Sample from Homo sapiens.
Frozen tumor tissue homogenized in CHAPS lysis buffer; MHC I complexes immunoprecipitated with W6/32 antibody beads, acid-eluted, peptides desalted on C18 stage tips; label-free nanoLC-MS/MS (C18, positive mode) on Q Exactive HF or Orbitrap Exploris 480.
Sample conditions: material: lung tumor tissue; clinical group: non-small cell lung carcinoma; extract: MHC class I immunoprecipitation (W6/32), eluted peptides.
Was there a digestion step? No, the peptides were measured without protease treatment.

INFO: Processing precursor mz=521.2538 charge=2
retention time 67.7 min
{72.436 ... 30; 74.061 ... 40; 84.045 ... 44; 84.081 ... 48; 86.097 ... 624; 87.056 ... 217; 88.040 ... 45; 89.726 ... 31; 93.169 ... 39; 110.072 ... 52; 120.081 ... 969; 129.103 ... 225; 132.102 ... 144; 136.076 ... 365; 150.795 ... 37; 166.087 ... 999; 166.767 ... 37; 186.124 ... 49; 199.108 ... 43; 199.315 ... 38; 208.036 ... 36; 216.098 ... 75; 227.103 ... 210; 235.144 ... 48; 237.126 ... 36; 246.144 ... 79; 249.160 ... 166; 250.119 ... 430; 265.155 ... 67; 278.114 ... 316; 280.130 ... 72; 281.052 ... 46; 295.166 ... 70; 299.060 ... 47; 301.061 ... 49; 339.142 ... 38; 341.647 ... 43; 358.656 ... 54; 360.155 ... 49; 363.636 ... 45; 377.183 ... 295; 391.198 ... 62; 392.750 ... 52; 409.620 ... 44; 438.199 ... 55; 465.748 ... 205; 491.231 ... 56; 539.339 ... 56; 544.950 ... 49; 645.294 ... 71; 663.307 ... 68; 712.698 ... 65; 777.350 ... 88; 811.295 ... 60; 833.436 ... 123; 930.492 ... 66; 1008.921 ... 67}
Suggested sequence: NYVANTNVF, 99%
Monoisotopic mass: 1040.4927 Da
Precursor error: +0.3 ppm
Bonds covered: 5 of 8
From protein: Phosphatidylinositol 3,4,5-trisphosphate-dependent Rac exchanger 1 protein (PREX1, Q8TCU6)
Stretches of unproven order: N1-Y2, A4-T6
Fragment ions: imm(T) (74.061), a1+ (87.056), imm(F) (120.081), imm(Y) (136.076), y1+ (166.087), int. NT (216.098), a2+ (250.119), y2+ (265.155), b2+ (278.114), b3-NH3+ (360.155), b3+ (377.183), b6-H2O+ (645.294), b6+ (663.307), b7+ (777.350)